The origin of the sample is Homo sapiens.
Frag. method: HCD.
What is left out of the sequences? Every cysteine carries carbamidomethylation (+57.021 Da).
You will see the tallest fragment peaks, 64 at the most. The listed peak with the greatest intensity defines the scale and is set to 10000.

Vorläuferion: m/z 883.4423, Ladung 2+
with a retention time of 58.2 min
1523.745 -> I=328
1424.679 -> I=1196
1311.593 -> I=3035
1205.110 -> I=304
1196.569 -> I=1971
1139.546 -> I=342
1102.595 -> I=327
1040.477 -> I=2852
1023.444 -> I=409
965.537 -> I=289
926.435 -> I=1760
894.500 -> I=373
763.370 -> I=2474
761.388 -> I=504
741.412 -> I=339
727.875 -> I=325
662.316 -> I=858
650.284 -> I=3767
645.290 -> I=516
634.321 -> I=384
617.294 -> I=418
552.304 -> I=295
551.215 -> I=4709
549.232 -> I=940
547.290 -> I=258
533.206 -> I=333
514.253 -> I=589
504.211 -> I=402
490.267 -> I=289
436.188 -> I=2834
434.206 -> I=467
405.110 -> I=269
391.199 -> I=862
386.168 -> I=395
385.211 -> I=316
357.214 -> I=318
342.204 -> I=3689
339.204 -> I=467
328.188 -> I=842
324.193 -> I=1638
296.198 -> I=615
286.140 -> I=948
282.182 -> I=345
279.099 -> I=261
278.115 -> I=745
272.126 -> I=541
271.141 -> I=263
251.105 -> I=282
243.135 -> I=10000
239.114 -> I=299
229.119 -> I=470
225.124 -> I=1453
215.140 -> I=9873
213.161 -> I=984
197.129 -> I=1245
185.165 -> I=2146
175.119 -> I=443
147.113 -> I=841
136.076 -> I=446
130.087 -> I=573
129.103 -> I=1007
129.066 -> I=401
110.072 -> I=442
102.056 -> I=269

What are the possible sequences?
Q[Deamidated]IVIDGVNYLVDCEK 0.99

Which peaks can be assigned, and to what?
102.056 [a1]; 129.103 [y1-H2O]; 130.087 [y1-NH3]; 136.076 [Imm-Y]; 147.113 [y1]; 185.165 [IV-CO internal]; 213.161 [IV internal]; 215.140 [a2]; 225.124 [b2-H2O]; 229.119 [ID internal]; 243.135 [b2]; 271.141 [GVN internal]; 272.126 [DGV internal]; 278.115 [NY internal]; 286.140 [IDG internal]; 324.193 [b3-H2O]; 328.188 [VID internal]; 342.204 [b3]; 385.211 [VIDG internal]; 386.168 [DGVN internal]; 391.199 [NYL internal]; 405.110 [DCE internal]; 434.206 [GVNY internal]; 436.188 [y3]; 490.267 [VNYL internal]; 533.206 [y4-H2O]; 551.215 [y4]; 552.304 [b5-H2O]; 650.284 [y5]; 763.370 [y6]; 926.435 [y7]; 1023.444 [y8-NH3]; 1040.477 [y8]; 1139.546 [y9]; 1196.569 [y10]; 1311.593 [y11]; 1424.679 [y12]; 1523.745 [y13]